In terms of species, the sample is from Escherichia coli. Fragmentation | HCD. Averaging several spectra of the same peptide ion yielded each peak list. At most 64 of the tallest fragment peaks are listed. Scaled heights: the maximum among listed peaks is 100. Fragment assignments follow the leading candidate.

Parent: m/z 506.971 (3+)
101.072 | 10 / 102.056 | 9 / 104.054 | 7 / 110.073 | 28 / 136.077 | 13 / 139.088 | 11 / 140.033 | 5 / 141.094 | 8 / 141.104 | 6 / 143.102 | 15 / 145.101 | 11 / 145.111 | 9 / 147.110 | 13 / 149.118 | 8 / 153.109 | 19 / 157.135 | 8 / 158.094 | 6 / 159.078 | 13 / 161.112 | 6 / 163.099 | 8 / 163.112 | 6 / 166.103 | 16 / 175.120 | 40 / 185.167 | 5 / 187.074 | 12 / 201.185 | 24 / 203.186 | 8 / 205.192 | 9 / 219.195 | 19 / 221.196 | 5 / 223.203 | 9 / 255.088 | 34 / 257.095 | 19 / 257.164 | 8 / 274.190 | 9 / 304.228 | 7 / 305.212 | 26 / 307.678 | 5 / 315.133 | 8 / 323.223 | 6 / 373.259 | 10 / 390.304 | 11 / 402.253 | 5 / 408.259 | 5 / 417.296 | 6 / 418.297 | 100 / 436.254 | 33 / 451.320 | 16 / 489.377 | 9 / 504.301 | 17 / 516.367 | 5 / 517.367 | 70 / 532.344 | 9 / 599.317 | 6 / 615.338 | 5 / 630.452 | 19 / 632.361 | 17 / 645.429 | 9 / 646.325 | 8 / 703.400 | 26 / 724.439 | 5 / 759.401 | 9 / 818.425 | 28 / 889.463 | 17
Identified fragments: y1 = 175.12, y2 = 274.19, y3 = 373.26, y4 = 504.30, y5 = 632.36, y6 = 703.40, y7 = 818.43, y8 = 889.46, b1 = 418.30, b2 = 517.37, b3 = 630.45, y1-NH3 = 158.09, y2-NH3 = 257.16, y5-NH3 = 615.34, a1 = 390.30, a2 = 489.38, int AN[Deamidated]-CO = 159.08, int AN[Deamidated] = 187.07, int N[Deamidated]AQ = 315.13, Q immonium = 101.07, M immonium = 104.05, tag ion = 305.21
Shortlist:
* [iTRAQ8plex]-LVLAN[Deamidated]AQMVVR, 0.99
Mods: an iTRAQ 8-plex tag on the N-terminus and deamidation on N5 | Explained intensity: 50% | Protein match: Aerobic glycerol-3-phosphate dehydrogenase (glpD, P13035) | Location: 151-161 | Residues the ladder does not order: none